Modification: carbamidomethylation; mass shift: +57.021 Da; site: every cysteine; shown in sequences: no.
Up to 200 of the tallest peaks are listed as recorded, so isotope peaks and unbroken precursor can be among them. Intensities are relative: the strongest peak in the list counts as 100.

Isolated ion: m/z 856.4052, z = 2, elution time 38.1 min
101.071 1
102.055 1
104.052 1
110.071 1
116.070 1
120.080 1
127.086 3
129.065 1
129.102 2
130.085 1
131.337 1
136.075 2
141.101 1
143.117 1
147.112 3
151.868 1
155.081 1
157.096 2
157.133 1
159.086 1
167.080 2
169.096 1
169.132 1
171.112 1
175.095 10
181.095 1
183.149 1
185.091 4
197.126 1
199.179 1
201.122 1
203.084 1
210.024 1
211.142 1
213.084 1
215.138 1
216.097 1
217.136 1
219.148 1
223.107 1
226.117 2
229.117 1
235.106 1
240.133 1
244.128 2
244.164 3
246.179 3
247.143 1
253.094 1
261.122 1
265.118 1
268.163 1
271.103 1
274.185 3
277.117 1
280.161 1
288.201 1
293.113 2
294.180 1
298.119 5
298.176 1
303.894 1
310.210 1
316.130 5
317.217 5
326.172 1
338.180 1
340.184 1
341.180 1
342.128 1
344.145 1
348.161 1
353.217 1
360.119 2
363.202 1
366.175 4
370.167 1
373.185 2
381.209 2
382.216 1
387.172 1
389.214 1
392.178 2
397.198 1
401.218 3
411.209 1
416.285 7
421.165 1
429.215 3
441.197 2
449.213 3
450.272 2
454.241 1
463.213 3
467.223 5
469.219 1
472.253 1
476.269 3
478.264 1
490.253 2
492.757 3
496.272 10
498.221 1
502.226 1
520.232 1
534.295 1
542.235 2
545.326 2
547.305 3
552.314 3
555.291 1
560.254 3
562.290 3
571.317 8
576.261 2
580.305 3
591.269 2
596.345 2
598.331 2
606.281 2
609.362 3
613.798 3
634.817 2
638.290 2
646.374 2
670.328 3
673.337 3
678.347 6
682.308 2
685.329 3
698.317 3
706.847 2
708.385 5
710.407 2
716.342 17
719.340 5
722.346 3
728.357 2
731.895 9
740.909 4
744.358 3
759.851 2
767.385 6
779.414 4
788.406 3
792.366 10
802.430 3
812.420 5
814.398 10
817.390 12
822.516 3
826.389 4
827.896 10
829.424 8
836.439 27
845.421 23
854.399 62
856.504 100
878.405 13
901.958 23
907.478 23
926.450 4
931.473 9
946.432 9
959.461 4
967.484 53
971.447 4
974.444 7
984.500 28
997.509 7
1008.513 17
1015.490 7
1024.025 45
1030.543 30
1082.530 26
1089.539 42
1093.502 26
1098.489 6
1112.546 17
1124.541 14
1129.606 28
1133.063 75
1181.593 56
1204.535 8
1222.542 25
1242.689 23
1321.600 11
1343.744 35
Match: GSVFVEFETPEDVEK (confidence 0.90)
Modified residues: none; Formula: C77H114N16O28; Theoretical neutral mass: 1710.7988 Da; Mass error: -1.8 ppm; Explained intensity: 11%; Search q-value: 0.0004; Measured neutral mass: 1710.796 Da; Residues the ladder does not order: S2-V3, V5-F7, D12-E14
Peak assignments:
147.112  y1
490.253  y4
716.342  y6
817.390  y7
946.432  y8
1321.600  y11
827.896  y14++
244.128  b3
1093.502  b10
1222.542  b11
129.102  y1-H2O
130.085  y1-NH3
226.117  b3-H2O
373.185  b4-H2O
472.253  b5-H2O
1204.535  b11-H2O
102.055  imm. E
120.080  imm. F

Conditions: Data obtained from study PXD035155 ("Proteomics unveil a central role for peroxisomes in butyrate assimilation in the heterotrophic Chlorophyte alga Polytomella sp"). The sample under study is from Polytomella sp. SAG 198.80. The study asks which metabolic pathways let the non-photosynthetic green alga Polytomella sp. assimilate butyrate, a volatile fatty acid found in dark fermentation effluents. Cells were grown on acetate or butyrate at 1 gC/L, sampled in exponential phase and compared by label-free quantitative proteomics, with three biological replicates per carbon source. Recorded for this sample: strain: SAG 198.80; material: cells; medium: HAP medium with acetate (1 gC/L); time: exponential growth phase. The protease here was trypsin. Spectrometer: Q Exactive HF.